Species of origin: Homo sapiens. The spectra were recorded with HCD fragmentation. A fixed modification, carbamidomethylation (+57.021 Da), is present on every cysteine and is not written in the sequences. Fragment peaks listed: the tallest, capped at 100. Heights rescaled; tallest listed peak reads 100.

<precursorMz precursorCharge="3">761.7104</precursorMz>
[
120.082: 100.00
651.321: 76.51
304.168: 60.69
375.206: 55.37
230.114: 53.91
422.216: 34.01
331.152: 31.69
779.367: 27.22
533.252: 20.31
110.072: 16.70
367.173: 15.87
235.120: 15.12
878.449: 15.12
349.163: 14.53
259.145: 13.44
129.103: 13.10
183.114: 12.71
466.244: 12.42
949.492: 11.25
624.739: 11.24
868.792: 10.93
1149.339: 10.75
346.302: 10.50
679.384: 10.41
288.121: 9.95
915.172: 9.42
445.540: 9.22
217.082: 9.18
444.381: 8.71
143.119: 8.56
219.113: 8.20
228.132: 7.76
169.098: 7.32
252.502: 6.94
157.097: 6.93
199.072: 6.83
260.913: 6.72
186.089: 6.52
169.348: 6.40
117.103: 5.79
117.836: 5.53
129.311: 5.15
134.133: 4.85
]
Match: GVFAVDGELMVSEAVQGQVHPN
Conf.: 90%
Could also be: none close
Modifications: none
Molecular formula: C99H155N27O33S
Monoisotopic mass: 2282.1001 Da
Mass error: +4.0 ppm
Cleavages seen: 10 of 21
From protein: Sphingosine kinase 1 (SPHK1, Q9NYA1)
Observed mass: 2282.109 Da
Residues whose order the peaks leave open: G1-V2, V5-E13, G17-Q18, P21-N22
Assigned peaks:
immonium F 120.082
y6 651.321
b3 304.168
b4 375.206
y2 230.114
int(GQVH) 422.216
y7 779.367
immonium H 110.072
y3 367.173
int(HP) 235.120
y8 878.449
y3-H2O 349.163
a2 129.103
y4 466.244
y9 949.492
int(SEA) 288.121
int(SE) 217.082
int(FA) 219.113
b2 157.097
int(SE-H2O) 199.072
int(QG) 186.089